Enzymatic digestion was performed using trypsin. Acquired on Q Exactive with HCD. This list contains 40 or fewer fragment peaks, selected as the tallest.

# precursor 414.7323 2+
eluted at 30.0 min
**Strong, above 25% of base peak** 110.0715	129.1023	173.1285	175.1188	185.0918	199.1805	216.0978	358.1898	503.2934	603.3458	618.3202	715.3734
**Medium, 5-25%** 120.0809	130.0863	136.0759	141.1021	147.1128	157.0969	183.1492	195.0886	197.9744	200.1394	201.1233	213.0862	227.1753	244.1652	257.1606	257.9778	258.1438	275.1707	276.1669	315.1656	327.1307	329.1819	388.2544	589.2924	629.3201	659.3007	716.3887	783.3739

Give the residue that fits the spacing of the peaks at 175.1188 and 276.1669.
Subtraction gives 101.0481, which matches the residue mass of threonine (T) (101.0477).

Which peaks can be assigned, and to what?
mz,ion
175.1188,y1
183.1492,a2
276.1669,y2
327.1307,internal PDN
329.1819,internal NIT
358.1898,y6++
503.2934,y4
618.3202,y5
715.3734,y6

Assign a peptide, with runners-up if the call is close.
LPDNITR (confident)

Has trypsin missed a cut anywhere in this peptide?
There are none.

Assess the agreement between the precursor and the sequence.
Expected m/z 414.7323; deviation -0.1 ppm.